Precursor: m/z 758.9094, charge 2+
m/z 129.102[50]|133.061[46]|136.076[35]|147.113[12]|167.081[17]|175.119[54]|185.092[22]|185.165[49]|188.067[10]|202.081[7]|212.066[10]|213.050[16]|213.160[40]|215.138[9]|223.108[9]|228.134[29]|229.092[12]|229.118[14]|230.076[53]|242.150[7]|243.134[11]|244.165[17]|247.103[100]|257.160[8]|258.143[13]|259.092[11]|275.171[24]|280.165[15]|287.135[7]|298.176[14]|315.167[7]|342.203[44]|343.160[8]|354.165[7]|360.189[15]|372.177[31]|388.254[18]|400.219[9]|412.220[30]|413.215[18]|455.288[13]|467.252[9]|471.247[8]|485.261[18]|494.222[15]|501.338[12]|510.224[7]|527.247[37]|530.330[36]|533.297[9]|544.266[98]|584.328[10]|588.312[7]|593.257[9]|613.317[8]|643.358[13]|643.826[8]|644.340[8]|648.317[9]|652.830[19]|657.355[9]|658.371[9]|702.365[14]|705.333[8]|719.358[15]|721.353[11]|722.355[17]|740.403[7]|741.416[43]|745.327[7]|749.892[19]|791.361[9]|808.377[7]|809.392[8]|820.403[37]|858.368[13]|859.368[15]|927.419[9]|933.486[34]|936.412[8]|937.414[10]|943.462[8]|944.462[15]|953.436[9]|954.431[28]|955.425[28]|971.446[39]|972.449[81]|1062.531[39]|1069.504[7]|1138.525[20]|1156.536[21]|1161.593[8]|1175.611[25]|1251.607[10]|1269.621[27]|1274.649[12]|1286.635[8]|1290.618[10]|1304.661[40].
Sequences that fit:
- IVELELTADEKEK (very strong)
Intensity explained: 29%; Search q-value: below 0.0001; Source protein: Malate dehydrogenase (mdh, A0AB37MF91); Taxon: Bacteroides intestinalis; Residues whose order the peaks leave open: E10-E12
Identified fragments:
147.113: y1
533.297: y4
648.317: y5
719.358: y6
820.403: y7
933.486: y8
467.252: y8^2+
1062.531: y9
1175.611: y10
588.312: y10^2+
1304.661: y11
652.830: y11^2+
702.365: y12^2+
213.160: b2
342.203: b3
455.288: b4
584.328: b5
129.102: y1-H2O
258.143: y2-H2O
1286.635: y11-H2O
643.826: y11-H2O^2+
185.165: a2
749.892: prec-H2O^2+
354.165: internal-ELE-H2O
372.177: internal-ELE
471.247: internal-VELE
485.261: internal-ELEL
Looks chimeric with: YSKDYSNLPSINN, charge 2, m/z 757.86; its peaks: y1 133.061, y2 247.103, y3 360.189, b4 494.222, y6 657.355, b7 858.368, b8 971.446

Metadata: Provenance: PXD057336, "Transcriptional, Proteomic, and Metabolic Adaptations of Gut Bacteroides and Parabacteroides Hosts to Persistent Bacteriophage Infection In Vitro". Proteins were subjected to digestion with trypsin. Acquisition details: instrument Orbitrap Exploris 480, fragmentation HCD.